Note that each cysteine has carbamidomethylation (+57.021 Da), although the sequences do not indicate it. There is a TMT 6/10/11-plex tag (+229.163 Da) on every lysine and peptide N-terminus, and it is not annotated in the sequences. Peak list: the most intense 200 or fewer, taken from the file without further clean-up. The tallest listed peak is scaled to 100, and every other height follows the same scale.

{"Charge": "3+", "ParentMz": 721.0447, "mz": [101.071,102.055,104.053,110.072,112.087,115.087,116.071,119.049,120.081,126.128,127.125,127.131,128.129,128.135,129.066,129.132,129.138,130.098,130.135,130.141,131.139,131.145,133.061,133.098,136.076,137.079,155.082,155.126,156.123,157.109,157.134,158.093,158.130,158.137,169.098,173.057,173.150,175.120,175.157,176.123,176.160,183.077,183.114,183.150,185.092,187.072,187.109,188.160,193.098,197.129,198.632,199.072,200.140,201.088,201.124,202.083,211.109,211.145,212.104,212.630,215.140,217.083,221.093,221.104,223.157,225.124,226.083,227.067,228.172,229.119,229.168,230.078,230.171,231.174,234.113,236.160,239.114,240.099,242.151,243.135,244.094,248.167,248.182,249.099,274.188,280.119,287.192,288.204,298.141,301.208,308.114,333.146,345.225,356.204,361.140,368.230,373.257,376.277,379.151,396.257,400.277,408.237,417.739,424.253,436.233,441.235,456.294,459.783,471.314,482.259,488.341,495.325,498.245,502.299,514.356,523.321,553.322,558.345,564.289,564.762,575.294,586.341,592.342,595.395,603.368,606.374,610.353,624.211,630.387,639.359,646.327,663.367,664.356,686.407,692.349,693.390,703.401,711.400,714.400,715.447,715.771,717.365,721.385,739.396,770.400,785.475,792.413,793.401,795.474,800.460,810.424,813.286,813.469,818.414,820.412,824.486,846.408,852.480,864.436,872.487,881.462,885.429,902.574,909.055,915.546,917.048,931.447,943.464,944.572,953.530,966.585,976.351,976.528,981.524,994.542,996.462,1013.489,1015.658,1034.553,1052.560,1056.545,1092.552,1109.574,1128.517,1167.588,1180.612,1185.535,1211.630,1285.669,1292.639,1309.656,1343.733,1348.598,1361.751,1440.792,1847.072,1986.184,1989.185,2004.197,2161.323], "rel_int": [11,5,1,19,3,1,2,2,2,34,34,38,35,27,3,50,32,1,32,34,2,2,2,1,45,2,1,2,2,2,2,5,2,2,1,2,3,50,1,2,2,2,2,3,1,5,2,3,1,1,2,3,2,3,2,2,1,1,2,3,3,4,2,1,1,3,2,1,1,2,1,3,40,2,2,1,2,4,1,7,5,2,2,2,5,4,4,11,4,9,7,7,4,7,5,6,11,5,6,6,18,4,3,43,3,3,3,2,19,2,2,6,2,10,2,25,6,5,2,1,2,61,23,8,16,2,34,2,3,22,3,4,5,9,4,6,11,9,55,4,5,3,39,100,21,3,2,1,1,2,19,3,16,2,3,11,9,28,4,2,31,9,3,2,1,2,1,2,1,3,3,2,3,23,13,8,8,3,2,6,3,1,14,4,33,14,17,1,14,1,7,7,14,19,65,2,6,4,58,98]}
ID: GHVSELEADLAEQQHLR (confident, 99%)
Chemical formula: C89[13C]4H150N27[15N]O31 | Calculated monoisotopic mass: 2160.1126 Da | Precursor error: -0.2 ppm | Intensity explained: 49% | Bond coverage: 14 of 16 | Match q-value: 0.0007 | From protein: Huntingtin-interacting protein 1 (HIP1, O00291) | Residues: 407-423 | Precursor neutral mass: 2160.112 Da
Ions assigned: 101.07 imm Q, 102.06 imm E, 110.07 imm H, 112.09 imm R-NH3, 126.13 reporter, 127.13 reporter, 127.13 reporter, 128.13 reporter, 128.14 reporter, 129.13 reporter, 129.14 reporter, 130.14 reporter, 130.14 reporter, 131.14 reporter, 131.15 reporter, 157.11 y1-H2O, 158.09 y1-NH3, 175.12 y1, 176.12 y1+i, 212.63 b2²⁺, 230.17 cleaved tag, 231.17 cleaved tag+i, 287.19 b1, 288.20 y2, 396.26 a2, 408.24 y3-NH3, 417.74 b6-H2O²⁺, 424.25 b2, 441.24 y7²⁺, 482.26 b7-H2O²⁺, 495.33 a3, 523.32 b3, 553.32 y4, 575.29 b9-H2O²⁺, 592.34 b4-H2O, 610.35 b4, 646.33 y11-H2O²⁺, 664.36 y5-NH3, 711.40 a5, 739.40 b5, 792.41 y6-H2O, 793.40 y6-NH3, 810.42 y6, 824.49 a6, 852.48 b6, 864.44 y7-NH3, 881.46 y7, 953.53 a7, 976.53 y8-H2O, 981.52 b7, 994.54 y8, 1034.55 b8-H2O, 1052.56 b8, 1092.55 y9-NH3, 1109.57 y9, 1167.59 b9, 1180.61 y10, 1309.66 y11

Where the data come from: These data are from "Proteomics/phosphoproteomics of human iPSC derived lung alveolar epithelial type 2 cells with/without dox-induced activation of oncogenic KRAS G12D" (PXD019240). Material from Homo sapiens was analysed. Digest: trypsin. Tandem mass spectra were obtained on Q Exactive HF-X. Fragment m/z values are singly charged equivalents where a charge could be assigned, and as recorded otherwise.